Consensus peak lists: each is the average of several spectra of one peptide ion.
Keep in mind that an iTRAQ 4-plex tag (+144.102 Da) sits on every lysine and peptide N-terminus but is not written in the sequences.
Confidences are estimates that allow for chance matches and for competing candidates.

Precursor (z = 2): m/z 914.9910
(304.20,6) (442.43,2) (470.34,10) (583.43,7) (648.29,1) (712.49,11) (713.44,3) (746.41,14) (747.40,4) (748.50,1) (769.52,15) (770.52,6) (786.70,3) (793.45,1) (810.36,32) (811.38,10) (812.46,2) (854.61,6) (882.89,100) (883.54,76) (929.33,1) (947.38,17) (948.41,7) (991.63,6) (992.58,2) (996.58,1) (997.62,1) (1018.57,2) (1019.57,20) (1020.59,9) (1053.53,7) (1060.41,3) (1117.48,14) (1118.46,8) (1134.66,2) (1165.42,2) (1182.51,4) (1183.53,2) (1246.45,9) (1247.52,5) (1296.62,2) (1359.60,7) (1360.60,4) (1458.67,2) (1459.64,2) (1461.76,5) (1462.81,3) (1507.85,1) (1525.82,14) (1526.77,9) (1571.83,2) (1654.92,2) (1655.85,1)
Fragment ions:
- 304.20: y2
- 810.36: y6
- 947.38: y7
- 1060.41: y8
- 1117.48: y9
- 1246.45: y10
- 1359.60: y11
- 1458.67: y12
- 786.70: y13++
- 470.34: b3
- 583.43: b4
- 712.49: b5
- 769.52: b6
- 1019.57: b8
- 1525.82: b12
- 1654.92: b13
- 1507.85: b12-H2O
- 854.61: a7
- 991.63: a8
- 713.44: b5 iso1
- 770.52: b6 iso1
- 811.38: y6 iso1
- 948.41: y7 iso1
- 1020.59: b8 iso1
- 1118.46: y9 iso1
- 1247.52: y10 iso1
- 1360.60: y11 iso1
- 1459.64: y12 iso1
- 1526.77: b12 iso1
- 1655.85: b13 iso1
Match: ILVIEGLHPM[Oxidation]FDER
Confidence in the match: 0.99
Could also be: none
Chemical formula: C80[13C]3H133N20[15N]O23S | Theoretical neutral mass: 1827.9675 Da | Source protein: Phosphoribulokinase, chloroplastic (At1g32060, P25697) | Residues: 166-179

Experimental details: Source species: Arabidopsis thaliana. Method used for fragmentation: CID. Fragment masses are of low resolution, good to about 0.5 m/z.